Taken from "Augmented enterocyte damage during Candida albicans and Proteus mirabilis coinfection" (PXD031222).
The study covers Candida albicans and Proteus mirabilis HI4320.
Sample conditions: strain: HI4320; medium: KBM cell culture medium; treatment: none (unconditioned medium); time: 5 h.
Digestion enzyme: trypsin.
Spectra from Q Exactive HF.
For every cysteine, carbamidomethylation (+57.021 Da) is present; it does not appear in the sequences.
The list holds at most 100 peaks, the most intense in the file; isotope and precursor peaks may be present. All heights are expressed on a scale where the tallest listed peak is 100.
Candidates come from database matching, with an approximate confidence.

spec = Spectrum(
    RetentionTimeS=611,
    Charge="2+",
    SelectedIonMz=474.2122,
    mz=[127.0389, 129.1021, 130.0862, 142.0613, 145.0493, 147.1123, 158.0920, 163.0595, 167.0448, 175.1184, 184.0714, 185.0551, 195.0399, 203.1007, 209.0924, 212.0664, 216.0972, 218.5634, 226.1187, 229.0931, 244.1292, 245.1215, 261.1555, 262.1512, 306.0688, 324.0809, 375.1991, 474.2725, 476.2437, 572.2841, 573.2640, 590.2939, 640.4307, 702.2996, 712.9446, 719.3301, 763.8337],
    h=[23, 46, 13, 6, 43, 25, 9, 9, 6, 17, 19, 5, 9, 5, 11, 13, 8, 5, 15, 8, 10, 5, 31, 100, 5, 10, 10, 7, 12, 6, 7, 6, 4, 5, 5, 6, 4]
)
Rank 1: NNENTNNK
Probability: 99%
Modifications: none; Monoisotopic mass: 946.4104 Da; Precursor error: -0.6 ppm; Intensity explained: 37%; Backbone bonds with an ion: 6 of 7; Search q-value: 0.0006
Fragment ions: 129.1021 y1-H2O | 261.1555 y2 | 147.1123 y1 | 130.0862 y1-NH3 | 212.0664 b2-NH3 | 476.2437 y4 | 244.1292 y2-NH3 | 375.1991 y3 | 229.0931 b2 | 573.2640 y5-NH3 | 590.2939 y5 | 572.2841 y5-H2O | 719.3301 y6 | 702.2996 y6-NH3